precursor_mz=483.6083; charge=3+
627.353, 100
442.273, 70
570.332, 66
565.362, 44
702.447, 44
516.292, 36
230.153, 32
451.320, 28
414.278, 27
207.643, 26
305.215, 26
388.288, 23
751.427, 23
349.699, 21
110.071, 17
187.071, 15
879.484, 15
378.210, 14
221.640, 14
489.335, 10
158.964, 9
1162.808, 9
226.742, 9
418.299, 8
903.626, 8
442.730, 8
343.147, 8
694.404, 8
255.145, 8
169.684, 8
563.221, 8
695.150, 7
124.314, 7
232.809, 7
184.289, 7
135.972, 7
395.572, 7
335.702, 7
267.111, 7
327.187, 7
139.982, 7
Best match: [+304.2071]-HQGAGENK[+304.2071], 99%
Mods: a TMTpro tag on the N-terminus and a TMTpro tag on K8 | Theoretical neutral mass: 1447.8029 Da | Precursor error: +0.1 ppm | Matched intensity: 61% | Organism: Rattus norvegicus | Stretches of unproven order: none
Annotation: y1 451.32, y2 565.36, y3 694.40, y4 751.43, y6 879.48, b1 442.27, b1++ 221.64, b2 570.33, b3 627.35, b4++ 349.70, b5++ 378.21, b6++ 442.73, a1 414.28, internal GE 187.07, imm. H 110.07, tag ion 305.22

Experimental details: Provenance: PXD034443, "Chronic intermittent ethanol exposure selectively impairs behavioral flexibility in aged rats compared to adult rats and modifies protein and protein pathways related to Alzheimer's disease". Organism(s): Rattus norvegicus. Experimental condition: material: hippocampus; time: aged (70 weeks old at start); tmt mix: ethanol gavage and water gavage rats; fraction: 22. Proteins were cut into peptides with trypsin. Mass spectrometer: Q Exactive HF.